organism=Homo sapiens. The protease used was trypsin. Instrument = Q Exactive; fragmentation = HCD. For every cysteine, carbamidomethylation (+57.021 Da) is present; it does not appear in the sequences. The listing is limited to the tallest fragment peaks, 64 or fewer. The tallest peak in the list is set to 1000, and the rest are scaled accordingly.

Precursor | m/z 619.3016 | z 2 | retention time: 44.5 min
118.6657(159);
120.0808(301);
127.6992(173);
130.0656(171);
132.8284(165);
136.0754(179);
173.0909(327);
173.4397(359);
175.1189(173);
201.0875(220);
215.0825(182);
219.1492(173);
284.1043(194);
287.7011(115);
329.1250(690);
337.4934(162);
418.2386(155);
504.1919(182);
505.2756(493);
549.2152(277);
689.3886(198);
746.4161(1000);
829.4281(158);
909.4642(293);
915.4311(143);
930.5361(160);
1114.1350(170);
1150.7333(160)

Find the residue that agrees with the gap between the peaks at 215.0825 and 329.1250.
Gap: 114.0425 | Match: asparagine (N) | Residue mass: 114.0429

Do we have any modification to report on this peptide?
Yes, the peptide has formylation on the N-terminus.

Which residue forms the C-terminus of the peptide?
R, arginine.

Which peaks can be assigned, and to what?
y8 (746.4161), b2 (329.1250), y5 (505.2756), y9 (909.4642), b4 (549.2152), y7 (689.3886), b1 (215.0825), Imm-Y (136.0754), y1 (175.1189), y4 (418.2386)

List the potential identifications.
[+27.9949]-WNYGALSSGVR 90%

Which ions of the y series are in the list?
y1, y4, y5, y7, y8 and y9.

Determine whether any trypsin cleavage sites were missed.
Zero.

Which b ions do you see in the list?
b1, b2 and b4.